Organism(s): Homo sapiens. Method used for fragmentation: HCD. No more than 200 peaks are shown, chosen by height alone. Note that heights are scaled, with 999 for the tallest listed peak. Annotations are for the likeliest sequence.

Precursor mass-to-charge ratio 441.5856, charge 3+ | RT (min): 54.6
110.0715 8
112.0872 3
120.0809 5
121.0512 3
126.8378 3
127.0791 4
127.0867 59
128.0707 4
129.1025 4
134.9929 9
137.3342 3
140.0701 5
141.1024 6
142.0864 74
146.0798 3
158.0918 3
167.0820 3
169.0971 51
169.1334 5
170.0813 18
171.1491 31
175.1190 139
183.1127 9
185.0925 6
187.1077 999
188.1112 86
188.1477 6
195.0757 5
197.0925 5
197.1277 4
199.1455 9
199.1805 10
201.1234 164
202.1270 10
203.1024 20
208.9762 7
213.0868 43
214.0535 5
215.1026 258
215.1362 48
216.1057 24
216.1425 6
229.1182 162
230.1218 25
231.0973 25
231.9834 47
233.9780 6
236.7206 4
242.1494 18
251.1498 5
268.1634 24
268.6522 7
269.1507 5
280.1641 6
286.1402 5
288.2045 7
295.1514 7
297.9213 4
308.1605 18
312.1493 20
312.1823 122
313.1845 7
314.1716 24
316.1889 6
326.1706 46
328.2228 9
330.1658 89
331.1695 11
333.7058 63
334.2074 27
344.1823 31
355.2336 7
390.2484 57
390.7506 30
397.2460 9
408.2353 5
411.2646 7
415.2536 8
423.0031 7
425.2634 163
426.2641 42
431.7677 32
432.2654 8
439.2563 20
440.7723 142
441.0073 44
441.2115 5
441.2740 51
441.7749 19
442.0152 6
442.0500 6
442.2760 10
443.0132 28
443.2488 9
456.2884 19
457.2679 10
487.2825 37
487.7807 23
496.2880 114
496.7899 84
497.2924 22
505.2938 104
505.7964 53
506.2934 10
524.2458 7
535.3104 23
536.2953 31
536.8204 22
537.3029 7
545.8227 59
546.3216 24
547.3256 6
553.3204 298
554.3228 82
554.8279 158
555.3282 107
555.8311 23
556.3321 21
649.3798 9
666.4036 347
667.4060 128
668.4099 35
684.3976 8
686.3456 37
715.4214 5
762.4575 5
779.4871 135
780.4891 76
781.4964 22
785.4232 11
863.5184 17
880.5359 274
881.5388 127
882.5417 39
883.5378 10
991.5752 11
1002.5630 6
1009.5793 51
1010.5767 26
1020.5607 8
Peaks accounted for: y1 +R (175.1190), y3 +LH (425.2634), y4 +Q (553.3204), y5 +L (666.4036), y5²⁺ (333.7058), y6 +L (779.4871), y6²⁺ (390.2484), y7 +T (880.5359), y8 +E (1009.5793), y8²⁺ (505.2938), y9²⁺ +V (554.8279), b2 +DV (215.1026), b3 +V (314.1716), y1-NH3 (158.0918), y2-NH3 (295.1514), y3-NH3 (408.2353), y4-H2O (535.3104), y4-NH3 (536.2953), y4-NH3²⁺ (268.6522), y5-NH3 (649.3798), y6-NH3 (762.4575), y7-H2O²⁺ (431.7677), y8-H2O (991.5752), y8-H2O²⁺ (496.2880), y9-H2O²⁺ (545.8227), b2-H2O (197.0925), a2 (187.1077), int VV-CO (171.1491), int VV (199.1455), int VE-CO (201.1234), int ET-CO (203.1024), int ET-H2O (213.0868), int VE (229.1182), int ET (231.0973), int LQ (242.1494), int LH (251.1498), int ETL-H2O (326.1706), int TLL (328.2228), int VET (330.1658), int ETL (344.1823), int LLQ (355.2336), int VETL (443.2488), int ETLL (457.2679), Imm-H (110.0715), Imm-R-NH3 (112.0872), a2 isotope (188.1112), int VE-CO isotope (202.1270), b2 isotope (216.1057), int VE isotope (230.1218), int VET isotope (331.1695), y5²⁺ isotope (334.2074), y6²⁺ isotope (390.7506), y3 isotope (426.2641), y7-H2O²⁺ isotope (432.2654), y8-H2O²⁺ isotope (496.7899), y8-H2O²⁺ 2nd isotope (497.2924), y8²⁺ isotope (505.7964), y8²⁺ 2nd isotope (506.2934), y4-NH3 isotope (537.3029), y9-H2O²⁺ isotope (546.3216), y4 isotope (554.3228), y9²⁺ isotope (555.3282), y9²⁺ 2nd isotope (555.8311), y9²⁺ 3rd isotope (556.3321), y5 isotope (667.4060), y5 2nd isotope (668.4099), y6 isotope (780.4891), y6 2nd isotope (781.4964), y7 isotope (881.5388), y7 2nd isotope (882.5417), y7 3rd isotope (883.5378), y8 isotope (1010.5767)
Possible peptides:
1. DVVETLLQLHR: 0.99
Calculated monoisotopic mass: 1321.7354 Da; Error: -0.3 ppm; Bond coverage: 8 of 10; From protein: Protein FAN (NSMAF, Q92636); Protein's organism: Homo sapiens